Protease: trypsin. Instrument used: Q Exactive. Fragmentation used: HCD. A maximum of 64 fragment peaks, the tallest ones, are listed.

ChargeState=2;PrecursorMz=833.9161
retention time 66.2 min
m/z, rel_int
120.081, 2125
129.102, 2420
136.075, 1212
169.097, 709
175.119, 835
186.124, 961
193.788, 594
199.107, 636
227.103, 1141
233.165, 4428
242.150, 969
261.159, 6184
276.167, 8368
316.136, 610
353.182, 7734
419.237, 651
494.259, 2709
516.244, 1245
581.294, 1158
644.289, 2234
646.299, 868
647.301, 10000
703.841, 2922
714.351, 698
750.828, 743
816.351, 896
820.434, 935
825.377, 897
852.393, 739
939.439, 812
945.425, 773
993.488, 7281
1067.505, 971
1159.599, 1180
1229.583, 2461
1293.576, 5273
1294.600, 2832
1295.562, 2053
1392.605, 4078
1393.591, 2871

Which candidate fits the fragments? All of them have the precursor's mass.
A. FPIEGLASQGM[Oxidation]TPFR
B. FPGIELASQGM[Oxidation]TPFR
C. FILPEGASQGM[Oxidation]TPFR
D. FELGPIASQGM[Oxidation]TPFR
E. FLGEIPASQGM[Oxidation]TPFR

(C)

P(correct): 99%
Marked peaks:
120.081	F immonium
175.119	y1
233.165	a2
261.159	b2
419.237	y3
647.301	y12++
703.841	y13++
852.393	y7
939.439	y8
1067.505	y10
1293.576	y12